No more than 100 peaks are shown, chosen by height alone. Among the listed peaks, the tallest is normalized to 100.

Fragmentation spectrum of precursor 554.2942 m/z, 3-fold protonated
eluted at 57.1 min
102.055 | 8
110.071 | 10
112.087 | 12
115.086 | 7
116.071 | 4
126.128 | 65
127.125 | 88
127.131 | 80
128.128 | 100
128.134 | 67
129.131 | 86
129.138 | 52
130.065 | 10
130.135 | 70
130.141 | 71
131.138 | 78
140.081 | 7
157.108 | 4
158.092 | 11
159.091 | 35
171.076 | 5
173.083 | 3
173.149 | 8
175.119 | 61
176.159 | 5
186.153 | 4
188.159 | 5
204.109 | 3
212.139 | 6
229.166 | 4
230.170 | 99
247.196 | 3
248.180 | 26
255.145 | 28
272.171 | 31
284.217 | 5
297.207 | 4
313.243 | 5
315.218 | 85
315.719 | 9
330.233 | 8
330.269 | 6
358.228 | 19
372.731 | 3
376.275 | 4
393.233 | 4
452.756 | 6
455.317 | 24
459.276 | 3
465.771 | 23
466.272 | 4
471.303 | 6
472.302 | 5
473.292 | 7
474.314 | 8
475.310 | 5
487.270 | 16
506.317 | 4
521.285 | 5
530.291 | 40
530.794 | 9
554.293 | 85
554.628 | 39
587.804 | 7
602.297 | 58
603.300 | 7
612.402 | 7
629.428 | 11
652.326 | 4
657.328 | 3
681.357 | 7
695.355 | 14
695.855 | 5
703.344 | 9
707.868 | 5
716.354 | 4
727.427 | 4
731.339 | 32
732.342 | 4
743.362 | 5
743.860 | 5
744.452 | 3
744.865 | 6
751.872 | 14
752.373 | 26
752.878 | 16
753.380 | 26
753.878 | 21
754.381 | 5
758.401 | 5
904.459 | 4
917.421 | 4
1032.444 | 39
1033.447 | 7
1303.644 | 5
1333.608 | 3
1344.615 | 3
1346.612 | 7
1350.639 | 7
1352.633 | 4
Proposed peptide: (+229.16)-QEDEWDK(+229.16)PR
Chance of being right: 0.99
Could also be: -
Elemental formula: C67[13C]8H115N17[15N]2O23; Calculated mass: 1659.8622 Da; Matched intensity: 82%; Bond coverage: 8 of 8; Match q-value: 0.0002; From protein: Prolyl 4-hydroxylase subunit alpha-1 (P4ha1, Q60715); Residues: 328-336; Species: Mus musculus; Neutral mass: 1659.861 Da; Order not shown by the fragments: none
Fragment annotation:
mz,ion
102.055,imm. E
112.087,imm. R-NH3
126.128,reporter ion
127.125,reporter ion
127.131,reporter ion
128.128,reporter ion
128.134,reporter ion
129.131,reporter ion
129.138,reporter ion
130.135,reporter ion
130.141,reporter ion
131.138,reporter ion
157.108,y1-H2O
158.092,y1-NH3
159.091,imm. W
175.119,y1
230.170,intact tag
255.145,y2-NH3
272.171,y2
315.218,y3 2+
315.719,y3 2+ M+1
330.233,a1
358.228,b1
372.731,y4 2+
455.317,internal K(+229.16)P
459.276,a2
465.771,y5 2+
466.272,y5 2+ M+1
473.292,internal DK(+229.16)
487.270,b2
521.285,y6-H2O 2+
530.291,y6 2+
530.794,y6 2+ M+1
554.293,precursor 3+
554.628,precursor 3+ M+1
587.804,y7 2+
602.297,b3
603.300,b3 M+1
612.402,y3-NH3
629.428,y3
652.326,y8 2+
695.355,b7 2+
695.855,b7 2+ M+1
703.344,a4
727.427,y4-NH3
731.339,b4
732.342,b4 M+1
744.452,y4
917.421,b5
1032.444,b6
1033.447,b6 M+1
1303.644,y8

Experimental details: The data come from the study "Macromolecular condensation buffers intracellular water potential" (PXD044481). Sample: Mus musculus. Sample conditions: material: primary lung fibroblasts; tmt channels: control, hypoosmotic, hyperosmotic, low temperature, high temperature (duplicates) mixed in one run. Protease: trypsin. Recorded with HCD fragmentation (instrument: Q Exactive).